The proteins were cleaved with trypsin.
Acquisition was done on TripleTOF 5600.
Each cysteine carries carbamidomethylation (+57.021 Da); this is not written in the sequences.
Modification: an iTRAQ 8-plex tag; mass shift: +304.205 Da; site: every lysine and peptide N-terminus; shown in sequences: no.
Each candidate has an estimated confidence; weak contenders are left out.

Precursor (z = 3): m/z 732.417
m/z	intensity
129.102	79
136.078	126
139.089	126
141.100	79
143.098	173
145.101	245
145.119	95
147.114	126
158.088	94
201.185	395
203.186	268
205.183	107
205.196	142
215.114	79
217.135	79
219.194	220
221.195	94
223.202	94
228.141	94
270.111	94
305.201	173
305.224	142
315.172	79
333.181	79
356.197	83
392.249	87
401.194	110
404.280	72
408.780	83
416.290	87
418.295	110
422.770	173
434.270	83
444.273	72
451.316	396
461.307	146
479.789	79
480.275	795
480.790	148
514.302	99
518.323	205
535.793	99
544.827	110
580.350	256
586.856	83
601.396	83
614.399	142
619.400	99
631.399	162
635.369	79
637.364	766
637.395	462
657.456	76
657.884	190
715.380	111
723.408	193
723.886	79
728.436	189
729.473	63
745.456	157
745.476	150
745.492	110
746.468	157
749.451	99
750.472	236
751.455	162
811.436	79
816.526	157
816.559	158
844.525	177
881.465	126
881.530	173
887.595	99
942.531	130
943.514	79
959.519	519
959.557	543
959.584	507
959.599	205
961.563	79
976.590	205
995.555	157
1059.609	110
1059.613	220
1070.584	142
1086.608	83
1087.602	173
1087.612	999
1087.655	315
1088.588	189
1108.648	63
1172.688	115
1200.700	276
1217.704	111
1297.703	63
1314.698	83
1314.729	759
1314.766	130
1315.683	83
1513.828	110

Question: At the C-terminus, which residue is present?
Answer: The residue is lysine (K).

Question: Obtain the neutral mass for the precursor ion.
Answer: A neutral mass of 2194.229 Da follows from (m/z − 1.00728) × 3.

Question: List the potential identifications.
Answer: RGLNVDQLNMLGEK 99%

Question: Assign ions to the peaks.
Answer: [(1087.61, "b7"), (480.28, "b6²⁺"), (1314.73, "b9"), (959.56, "b6"), (637.40, "y3"), (451.32, "y1"), (1200.70, "b8"), (580.35, "y2"), (750.47, "y4"), (723.41, "b10²⁺"), (657.88, "b9²⁺"), (728.44, "b4-NH3"), (844.53, "b5"), (422.77, "b5²⁺"), (745.46, "b4"), (995.56, "y6"), (461.31, "b1"), (614.40, "b3-NH3"), (1070.58, "b7-NH3"), (942.53, "b6-NH3"), (535.79, "b7-NH3²⁺"), (1108.65, "y7"), (1297.70, "b9-NH3")]

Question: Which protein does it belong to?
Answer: Signal transducer and activator of transcription (STAT1, A0ABI7ZKF4), residues 647 to 660.

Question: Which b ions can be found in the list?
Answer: b1, b4, b5, b6, b7, b8, b9 and b10.

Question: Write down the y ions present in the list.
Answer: y1, y2, y3, y4, y6 and y7.

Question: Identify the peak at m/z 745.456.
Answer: m/z 745.456: b4, the first 4 residues (RGLN), charge 1+.